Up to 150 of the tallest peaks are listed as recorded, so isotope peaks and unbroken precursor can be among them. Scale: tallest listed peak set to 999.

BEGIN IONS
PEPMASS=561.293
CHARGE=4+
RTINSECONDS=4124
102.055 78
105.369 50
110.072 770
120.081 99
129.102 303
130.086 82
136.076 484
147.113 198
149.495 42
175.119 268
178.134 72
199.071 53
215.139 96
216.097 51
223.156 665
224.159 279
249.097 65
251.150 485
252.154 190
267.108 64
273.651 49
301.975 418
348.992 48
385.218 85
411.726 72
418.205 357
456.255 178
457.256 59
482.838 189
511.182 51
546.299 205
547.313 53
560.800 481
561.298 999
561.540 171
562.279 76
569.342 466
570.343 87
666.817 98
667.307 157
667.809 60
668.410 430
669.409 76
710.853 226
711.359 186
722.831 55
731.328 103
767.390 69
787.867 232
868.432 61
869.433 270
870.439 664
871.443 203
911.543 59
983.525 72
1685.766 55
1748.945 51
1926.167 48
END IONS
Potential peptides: {"RIDAIVLEHEEDLYKQDR": "99%"}
Modifications: none
Chemical formula: C97H156N28O33
Calculated mass: 2241.1390 Da
Observed mass: 2241.143 Da
Residues the ladder does not order: R1-D3, H9-D12, Q16-D17
Assignments: 175.119 -> y(1); 418.205 -> y(3); 546.299 -> y(4); 273.651 -> y(4)^2+; 411.726 -> y(6)^2+; 666.817 -> y(10)^2+; 731.328 -> y(11)^2+; 787.867 -> y(12)^2+; 385.218 -> b(3); 456.255 -> b(4); 569.342 -> b(5); 668.410 -> b(6); 710.853 -> b(12)^2+; 767.390 -> b(13)^2+; 722.831 -> y(11)-17^2+; 249.097 -> int EH-18; 267.108 -> int EH; 102.055 -> imm(E); 110.072 -> imm(H); 136.076 -> imm(Y); 457.256 -> b(4) isotope; 570.343 -> b(5) isotope; 669.409 -> b(6) isotope; 711.359 -> b(12)^2+ isotope

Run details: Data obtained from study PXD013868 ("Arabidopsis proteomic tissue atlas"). Organism(s): Arabidopsis thaliana. Experimental condition: strain: Columbia-0; genotype: wild type. Enzyme: trypsin. Instrument used: Q Exactive HF. Fragmentation used: HCD.